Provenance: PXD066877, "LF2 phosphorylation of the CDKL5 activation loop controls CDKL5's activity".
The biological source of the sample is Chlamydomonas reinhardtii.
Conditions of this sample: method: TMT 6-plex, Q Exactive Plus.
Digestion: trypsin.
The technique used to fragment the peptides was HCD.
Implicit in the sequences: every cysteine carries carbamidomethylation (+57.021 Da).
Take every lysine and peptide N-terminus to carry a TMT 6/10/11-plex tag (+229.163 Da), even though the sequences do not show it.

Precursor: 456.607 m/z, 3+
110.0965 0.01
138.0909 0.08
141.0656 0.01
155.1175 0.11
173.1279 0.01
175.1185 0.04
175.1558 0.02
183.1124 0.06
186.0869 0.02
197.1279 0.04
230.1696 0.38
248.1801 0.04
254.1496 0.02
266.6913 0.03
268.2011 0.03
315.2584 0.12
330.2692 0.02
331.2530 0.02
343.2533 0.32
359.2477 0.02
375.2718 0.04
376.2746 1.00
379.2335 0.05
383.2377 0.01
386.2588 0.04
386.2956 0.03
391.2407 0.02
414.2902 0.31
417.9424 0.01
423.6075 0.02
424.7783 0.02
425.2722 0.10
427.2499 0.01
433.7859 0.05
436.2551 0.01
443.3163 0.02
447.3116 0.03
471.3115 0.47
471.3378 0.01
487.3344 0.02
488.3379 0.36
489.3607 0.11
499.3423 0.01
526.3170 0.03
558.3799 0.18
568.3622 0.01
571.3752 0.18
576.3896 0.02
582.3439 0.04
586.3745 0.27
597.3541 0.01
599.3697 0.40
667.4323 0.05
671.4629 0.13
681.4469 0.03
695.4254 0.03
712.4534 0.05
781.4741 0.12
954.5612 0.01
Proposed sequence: LAGQLS[+79.9663]IK [99%]
PTMs: phosphorylation on S6 | Chemical formula: C53[13C]8H109N12[15N]2O18P | Theoretical neutral mass: 1366.7991 Da | Intensity explained: 69% | Bond coverage: 7 of 7 | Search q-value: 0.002 | From protein: Uncharacterized protein (CHLRE_03g153700v5, A0A2K3DVV8)
Interpreted peaks:
internal-GQ: 186.0869
whole tag: 230.1696
a1: 315.2584
b1: 343.2533
y1-NH3: 359.2477
y1: 376.2746
a2: 386.2956
b2: 414.2902
a3: 443.3163
b3: 471.3115
y2: 489.3607
y3-H3PO4: 558.3799
a4: 571.3752
b4-NH3: 582.3439
b4: 599.3697
y4-H3PO4: 671.4629
b5-NH3: 695.4254
b5: 712.4534
b6-H3PO4: 781.4741